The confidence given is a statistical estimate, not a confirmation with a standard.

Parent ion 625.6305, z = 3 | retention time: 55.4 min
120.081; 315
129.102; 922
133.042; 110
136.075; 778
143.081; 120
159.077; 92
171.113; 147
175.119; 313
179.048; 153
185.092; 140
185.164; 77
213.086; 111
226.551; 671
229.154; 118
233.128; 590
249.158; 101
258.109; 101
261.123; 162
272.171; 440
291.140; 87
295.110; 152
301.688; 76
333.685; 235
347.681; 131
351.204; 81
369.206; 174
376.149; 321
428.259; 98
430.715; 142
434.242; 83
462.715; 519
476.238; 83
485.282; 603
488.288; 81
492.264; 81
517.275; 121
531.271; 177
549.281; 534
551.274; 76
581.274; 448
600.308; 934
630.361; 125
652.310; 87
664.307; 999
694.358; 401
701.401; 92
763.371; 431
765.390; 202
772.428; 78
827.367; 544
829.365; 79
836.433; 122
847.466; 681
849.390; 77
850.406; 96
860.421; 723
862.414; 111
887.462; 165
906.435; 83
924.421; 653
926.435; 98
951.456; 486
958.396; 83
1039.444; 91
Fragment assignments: 175.119 = y1 | 492.264 = y4 | 549.281 = y5 | 664.307 = y6 | 827.367 = y7 | 924.421 = y8 | 462.715 = y8++ | 1039.444 = y9 | 159.077 = b2 | 434.242 = b4 | 581.274 = b5 | 291.140 = b5++ | 694.358 = b6 | 347.681 = b6++ | 765.390 = b7 | 836.433 = b8 | 951.456 = b9 | 476.238 = b9++ | 428.259 = y4-CH4SO | 485.282 = y5-CH4SO | 600.308 = y6-CH4SO | 763.371 = y7-CH4SO | 860.421 = y8-CH4SO | 430.715 = y8-CH4SO++ | 517.275 = b5-CH4SO | 630.361 = b6-CH4SO | 701.401 = b7-CH4SO | 772.428 = b8-CH4SO | 887.462 = b9-CH4SO | 143.081 = AA internal | 171.113 = GL internal | 185.092 = DP-CO internal | 213.086 = DP internal | 233.128 = PY-CO internal | 258.109 = AAD internal | 261.123 = PY internal | 295.110 = FM[Oxidation] internal | 376.149 = DPY internal | 120.081 = Imm-F | 136.075 = Imm-Y
Matches:
  TGKFM[Oxidation]IAADPYDGGLM[Oxidation]R - 0.99
Mods: oxidation on M5 and oxidation on M16
Chemical formula: C81H127N21O26S2
Monoisotopic mass: 1873.8703 Da
Share of listed intensity explained: 72%
Source protein: Sugar ABC transporter substrate-binding protein (CBS1_03595, A0ABX5QR18)
Precursor neutral mass: 1873.870 Da
Residues the ladder does not order: T1-G2, K3-F4, G14-M16

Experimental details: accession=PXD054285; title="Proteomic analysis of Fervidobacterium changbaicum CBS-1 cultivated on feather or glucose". The analysed material came from Fervidobacterium changbaicum. Sample conditions: strain: CBS-1; genome: CP026721. The protease here was trypsin. These spectra were measured on Orbitrap Exploris 480.